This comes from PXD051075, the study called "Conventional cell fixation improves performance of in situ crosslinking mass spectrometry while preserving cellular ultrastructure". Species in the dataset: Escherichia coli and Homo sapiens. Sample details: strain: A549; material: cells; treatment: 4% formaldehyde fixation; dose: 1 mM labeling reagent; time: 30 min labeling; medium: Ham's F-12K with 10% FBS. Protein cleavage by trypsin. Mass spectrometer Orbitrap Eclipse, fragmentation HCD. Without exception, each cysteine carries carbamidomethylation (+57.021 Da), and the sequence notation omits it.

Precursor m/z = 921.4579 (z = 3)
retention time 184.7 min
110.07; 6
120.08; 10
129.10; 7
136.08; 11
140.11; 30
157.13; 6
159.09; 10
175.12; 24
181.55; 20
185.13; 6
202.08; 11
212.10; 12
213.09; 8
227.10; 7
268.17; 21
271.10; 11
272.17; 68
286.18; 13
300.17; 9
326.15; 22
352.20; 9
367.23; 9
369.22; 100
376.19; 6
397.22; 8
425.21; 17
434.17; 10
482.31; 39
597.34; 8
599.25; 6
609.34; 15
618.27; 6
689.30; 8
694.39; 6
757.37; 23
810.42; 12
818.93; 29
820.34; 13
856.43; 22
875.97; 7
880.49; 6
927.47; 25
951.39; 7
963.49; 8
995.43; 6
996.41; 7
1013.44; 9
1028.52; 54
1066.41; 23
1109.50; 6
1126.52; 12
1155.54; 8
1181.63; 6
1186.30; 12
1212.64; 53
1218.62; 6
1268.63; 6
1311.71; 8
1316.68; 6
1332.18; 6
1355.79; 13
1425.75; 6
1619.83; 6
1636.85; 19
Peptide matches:
1. NSSYFVEWIPNNVK(prop)TAVCDIPPR [90%]
PTMs: propionylation on K14 | Formula: C125H188N32O37S | Calculated monoisotopic mass: 2761.3534 Da | Intensity explained: 74%
Fragment assignments:
y3	369.22
y2	272.17
y9	1028.52
y10	1212.64
y4	482.31
y14++	818.93
y8	927.47
y1	175.12
y6	757.37
internal-PNN	326.15
y7	856.43
internal-K(prop)T-H2O	268.17
y14	1636.85
internal-PNNV	425.21
internal-PNNVK(prop)	609.34
internal-K(prop)T	286.18
internal-PN	212.10
y14-NH3++	810.42
b9	1126.52
imm. Y	136.08
b2	202.08
b3-H2O	271.10
imm. W	159.09
imm. F	120.08
b4-H2O	434.17
internal-WI	300.17
y3-NH3	352.20
b8	1013.44
y5	597.34
y11	1311.71
b8-NH3	996.41
internal-FVE	376.19
b8-H2O	995.43
y12	1425.75
b5	599.25
b9-NH3	1109.50
y14-NH3	1619.83